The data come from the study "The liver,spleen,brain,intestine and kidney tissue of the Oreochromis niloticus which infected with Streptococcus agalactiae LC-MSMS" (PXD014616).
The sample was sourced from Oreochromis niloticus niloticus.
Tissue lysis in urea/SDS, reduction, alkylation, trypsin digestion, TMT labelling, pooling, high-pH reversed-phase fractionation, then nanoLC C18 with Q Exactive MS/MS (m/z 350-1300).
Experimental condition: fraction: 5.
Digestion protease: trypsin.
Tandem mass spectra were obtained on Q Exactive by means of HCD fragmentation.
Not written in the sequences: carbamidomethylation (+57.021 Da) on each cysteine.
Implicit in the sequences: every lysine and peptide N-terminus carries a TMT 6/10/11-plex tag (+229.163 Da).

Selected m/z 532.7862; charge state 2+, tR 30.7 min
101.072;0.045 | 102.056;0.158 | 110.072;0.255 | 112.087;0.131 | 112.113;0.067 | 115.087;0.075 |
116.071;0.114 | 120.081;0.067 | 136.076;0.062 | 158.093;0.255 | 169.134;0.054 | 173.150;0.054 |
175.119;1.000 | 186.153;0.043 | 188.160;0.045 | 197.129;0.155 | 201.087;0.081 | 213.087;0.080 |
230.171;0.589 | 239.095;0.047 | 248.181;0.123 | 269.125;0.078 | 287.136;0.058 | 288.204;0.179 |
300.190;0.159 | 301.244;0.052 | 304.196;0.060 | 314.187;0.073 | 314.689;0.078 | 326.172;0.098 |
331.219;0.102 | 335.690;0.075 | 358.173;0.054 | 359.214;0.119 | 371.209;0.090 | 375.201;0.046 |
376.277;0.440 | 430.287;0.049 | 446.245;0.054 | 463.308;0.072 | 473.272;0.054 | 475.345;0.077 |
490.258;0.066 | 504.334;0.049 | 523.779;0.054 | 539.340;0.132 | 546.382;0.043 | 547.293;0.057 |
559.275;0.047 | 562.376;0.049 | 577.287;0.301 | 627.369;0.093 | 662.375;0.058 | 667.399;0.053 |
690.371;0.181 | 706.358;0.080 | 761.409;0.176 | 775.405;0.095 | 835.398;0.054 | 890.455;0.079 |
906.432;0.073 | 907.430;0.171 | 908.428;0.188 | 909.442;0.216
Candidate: EMSIAER, very high
Modifications: only the fixed ones; Precursor error: +4.1 ppm; Backbone bonds with an ion: 6 of 6; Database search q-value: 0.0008; Protein: WD repeat domain 43 (WDR43, A0A669EVI1); Protein positions: 415-421; Taxon: Oreochromis niloticus; Measured neutral mass: 1063.558 Da; Stretches of unproven order: none
Assigned peaks:
| m/z | ion |
|---|---|
| 102.056 | imm(E) |
| 112.087 | imm(R-NH3) |
| 158.093 | y1-NH3+ |
| 175.119 | y1+ |
| 230.171 | intact tag |
| 287.136 | y2-NH3+ |
| 331.219 | a1+ |
| 358.173 | y3-NH3+ |
| 359.214 | b1+ |
| 375.201 | y3+ |
| 490.258 | b2+ |
| 523.779 | precursor-H2O++ |
| 559.275 | b3-H2O+ |
| 577.287 | b3+ |
| 662.375 | a4+ |
| 690.371 | b4+ |
| 706.358 | y6+ |
| 761.409 | b5+ |
| 890.455 | b6+ |